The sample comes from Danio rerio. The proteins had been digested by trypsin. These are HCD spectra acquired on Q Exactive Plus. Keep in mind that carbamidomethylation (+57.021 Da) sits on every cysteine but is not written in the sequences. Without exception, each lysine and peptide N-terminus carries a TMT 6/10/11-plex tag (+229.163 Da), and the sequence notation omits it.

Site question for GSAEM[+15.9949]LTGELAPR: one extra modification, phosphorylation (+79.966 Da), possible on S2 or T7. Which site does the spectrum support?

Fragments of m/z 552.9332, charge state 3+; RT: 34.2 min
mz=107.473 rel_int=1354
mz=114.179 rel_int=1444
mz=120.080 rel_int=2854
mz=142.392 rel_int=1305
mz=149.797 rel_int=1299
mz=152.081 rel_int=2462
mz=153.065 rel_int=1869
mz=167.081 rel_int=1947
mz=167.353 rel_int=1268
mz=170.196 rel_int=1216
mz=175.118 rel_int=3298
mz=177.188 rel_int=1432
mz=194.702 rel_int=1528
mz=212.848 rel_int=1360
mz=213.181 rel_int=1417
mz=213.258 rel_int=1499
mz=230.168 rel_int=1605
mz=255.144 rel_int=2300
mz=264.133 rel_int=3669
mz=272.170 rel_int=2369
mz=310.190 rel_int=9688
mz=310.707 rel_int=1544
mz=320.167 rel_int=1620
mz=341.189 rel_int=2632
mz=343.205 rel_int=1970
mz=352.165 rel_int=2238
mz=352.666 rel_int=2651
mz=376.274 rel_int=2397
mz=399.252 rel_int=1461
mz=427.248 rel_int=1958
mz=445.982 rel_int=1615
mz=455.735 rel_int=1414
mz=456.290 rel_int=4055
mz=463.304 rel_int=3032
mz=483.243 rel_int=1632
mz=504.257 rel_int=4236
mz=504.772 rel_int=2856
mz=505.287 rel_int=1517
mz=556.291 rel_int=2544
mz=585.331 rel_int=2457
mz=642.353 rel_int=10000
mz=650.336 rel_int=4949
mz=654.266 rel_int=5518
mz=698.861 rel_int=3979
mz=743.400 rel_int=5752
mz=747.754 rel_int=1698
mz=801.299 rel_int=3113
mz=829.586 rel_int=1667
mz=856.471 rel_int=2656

A fit to b4 at 654.266, y7 at 743.400 and b5 at 801.299 is obtained with S2 and not with T7. The modification is placed on S2, which gives GS[+79.9663]AEM[+15.9949]LTGELAPR.

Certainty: 0.99
Peak labels: y1 175.118 | tag ion 230.168 | y2-NH3 255.144 | y2 272.170 | y3 343.205 | b3-H3PO4 427.248 | y4 456.290 | b4-H3PO4 556.291 | y5 585.331 | y6 642.353 | b4 654.266 | y7 743.400 | b5 801.299